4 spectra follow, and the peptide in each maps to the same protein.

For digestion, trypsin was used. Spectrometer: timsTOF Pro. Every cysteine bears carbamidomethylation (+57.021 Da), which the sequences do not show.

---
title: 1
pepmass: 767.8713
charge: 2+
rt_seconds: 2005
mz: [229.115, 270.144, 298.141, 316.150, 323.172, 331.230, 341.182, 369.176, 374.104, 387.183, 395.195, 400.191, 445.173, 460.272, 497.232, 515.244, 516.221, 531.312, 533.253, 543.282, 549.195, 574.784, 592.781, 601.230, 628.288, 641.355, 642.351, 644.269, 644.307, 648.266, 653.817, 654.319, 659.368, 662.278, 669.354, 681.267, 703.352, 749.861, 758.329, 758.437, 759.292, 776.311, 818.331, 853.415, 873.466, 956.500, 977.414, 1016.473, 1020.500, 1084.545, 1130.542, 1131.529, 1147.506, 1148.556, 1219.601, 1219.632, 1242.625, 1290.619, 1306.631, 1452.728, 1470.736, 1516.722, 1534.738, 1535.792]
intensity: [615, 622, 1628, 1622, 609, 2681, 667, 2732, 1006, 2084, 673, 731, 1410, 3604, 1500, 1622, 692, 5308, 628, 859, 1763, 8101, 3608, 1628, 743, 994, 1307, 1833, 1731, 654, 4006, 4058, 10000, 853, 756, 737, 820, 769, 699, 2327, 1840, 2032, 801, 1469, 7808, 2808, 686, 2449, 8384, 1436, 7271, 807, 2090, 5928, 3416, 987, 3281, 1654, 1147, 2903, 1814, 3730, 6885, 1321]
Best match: EVSAQM[Oxidation]DVQAEALK (prob. 99%)
Fragment ions:
229.12: b2
298.14: b3-H2O
316.15: b3
331.23: y3
369.18: b4-H2O
387.18: b4
460.27: y4
497.23: b5-H2O
515.24: b5
531.31: y5
574.78: y10++
641.36: y6-H2O
642.35: y6-NH3
644.27: b6-H2O
653.82: y12++
654.32: y12++ isotope
659.37: y6
662.28: b6
703.35: y13++
758.44: y7
759.29: b7-H2O
873.47: y8
956.50: y9-CH4SO
1020.50: y9
1130.54: y10-H2O
1131.53: y10-NH3
1148.56: y10
1219.60: y11
1242.63: y12-CH4SO
1306.63: y12
1534.74: prec

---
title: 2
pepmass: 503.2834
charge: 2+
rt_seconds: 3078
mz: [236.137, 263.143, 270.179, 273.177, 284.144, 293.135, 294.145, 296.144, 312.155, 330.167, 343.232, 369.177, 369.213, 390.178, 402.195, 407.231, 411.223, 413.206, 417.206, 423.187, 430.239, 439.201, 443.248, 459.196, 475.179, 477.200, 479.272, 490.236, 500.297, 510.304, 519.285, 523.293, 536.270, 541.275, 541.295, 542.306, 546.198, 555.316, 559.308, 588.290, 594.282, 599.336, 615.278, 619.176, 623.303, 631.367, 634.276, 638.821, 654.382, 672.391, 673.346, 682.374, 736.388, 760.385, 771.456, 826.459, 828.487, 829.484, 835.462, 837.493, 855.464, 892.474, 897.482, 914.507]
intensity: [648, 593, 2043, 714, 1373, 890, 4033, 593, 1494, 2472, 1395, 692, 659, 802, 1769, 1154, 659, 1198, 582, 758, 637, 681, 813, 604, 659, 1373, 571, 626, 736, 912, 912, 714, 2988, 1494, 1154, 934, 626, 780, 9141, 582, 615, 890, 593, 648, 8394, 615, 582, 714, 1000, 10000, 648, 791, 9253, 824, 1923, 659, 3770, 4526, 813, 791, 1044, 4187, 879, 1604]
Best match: LGVLSELM[Oxidation]K (prob. 99%)
Fragment ions:
270.18: b3
294.15: y2
312.16: y5++
343.23: y3-CH4SO
407.23: y3
443.25: int(LSEL)
477.20: int(SELM[Oxidation])
536.27: y4
559.31: y5-CH4SO
599.34: b6
623.30: y5
672.39: y6-CH4SO
736.39: y6
771.46: y7-CH4SO
835.46: y7
892.47: y8

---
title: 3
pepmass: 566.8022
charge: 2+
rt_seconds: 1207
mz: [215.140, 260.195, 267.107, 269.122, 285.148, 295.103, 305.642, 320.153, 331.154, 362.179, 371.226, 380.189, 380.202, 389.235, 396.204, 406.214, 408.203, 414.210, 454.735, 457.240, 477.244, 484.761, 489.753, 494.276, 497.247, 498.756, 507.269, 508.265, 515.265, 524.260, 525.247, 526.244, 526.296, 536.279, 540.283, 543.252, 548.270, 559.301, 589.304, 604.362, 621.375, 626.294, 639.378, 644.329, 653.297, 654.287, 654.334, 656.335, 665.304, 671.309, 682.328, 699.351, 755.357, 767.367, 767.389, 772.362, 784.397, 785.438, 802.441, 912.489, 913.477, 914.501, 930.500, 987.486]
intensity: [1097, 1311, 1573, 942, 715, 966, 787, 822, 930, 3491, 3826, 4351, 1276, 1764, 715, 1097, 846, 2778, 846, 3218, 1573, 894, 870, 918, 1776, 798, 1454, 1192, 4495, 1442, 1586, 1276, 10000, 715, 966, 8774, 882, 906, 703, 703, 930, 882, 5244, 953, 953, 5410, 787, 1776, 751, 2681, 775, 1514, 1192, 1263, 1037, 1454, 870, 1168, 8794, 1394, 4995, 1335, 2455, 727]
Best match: TTQYLHELK (prob. 99%)
Fragment ions:
260.20: y2
362.18: int(LHE-H2O)
371.23: y3-H2O
380.19: int(LHE)
389.24: y3
414.21: int(YLH)
457.24: y7-NH3++
507.27: y8-H2O++
526.30: y4
543.25: int(YLHE)
621.38: y5-H2O
639.38: y5
802.44: y6
912.49: y7-H2O
913.48: y7-NH3
930.50: y7

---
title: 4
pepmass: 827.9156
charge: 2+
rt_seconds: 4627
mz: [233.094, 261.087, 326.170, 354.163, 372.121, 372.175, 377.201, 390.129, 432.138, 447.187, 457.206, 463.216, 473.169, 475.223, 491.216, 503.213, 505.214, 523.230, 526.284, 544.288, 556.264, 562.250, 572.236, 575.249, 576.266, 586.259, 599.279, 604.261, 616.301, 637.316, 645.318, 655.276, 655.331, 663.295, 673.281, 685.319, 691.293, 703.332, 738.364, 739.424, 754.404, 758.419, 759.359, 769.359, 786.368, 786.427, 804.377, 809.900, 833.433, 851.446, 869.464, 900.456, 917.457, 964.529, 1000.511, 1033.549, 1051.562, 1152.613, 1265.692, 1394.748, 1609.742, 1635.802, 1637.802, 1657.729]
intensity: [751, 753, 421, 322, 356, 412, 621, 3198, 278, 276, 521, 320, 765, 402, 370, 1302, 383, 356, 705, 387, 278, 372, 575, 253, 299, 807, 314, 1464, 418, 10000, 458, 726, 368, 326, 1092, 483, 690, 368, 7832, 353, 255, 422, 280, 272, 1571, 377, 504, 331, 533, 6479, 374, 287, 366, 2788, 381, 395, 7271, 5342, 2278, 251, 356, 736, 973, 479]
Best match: MEELTSLLTPYTEK (prob. 99%)
Fragment ions:
233.09: a2
261.09: b2
354.16: int(EEL-H2O)
372.12: b3-H2O
372.18: int(EEL)
377.20: y3
390.13: b3
463.22: int(TPYT)
503.21: b4
526.28: y9++
576.27: a5
604.26: b5
637.32: y5
663.30: a6
673.28: b6-H2O
691.29: b6
738.36: y6
786.37: b7-H2O
804.38: b7
833.43: y7-H2O
851.45: y7
917.46: b8
964.53: y8
1033.55: y9-H2O
1051.56: y9
1152.61: y10
1265.69: y11

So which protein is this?
Apolipoprotein Eb (apoeb, A0A6P6R6K3, Carassius auratus).

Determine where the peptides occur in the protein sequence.
TTQYLHELK (120-128), LGVLSELMK (201-209), EVSAQMDVQAEALK (214-227), MEELTSLLTPYTEK (245-258).

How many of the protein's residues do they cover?
46 of 281 residues; coverage 16%.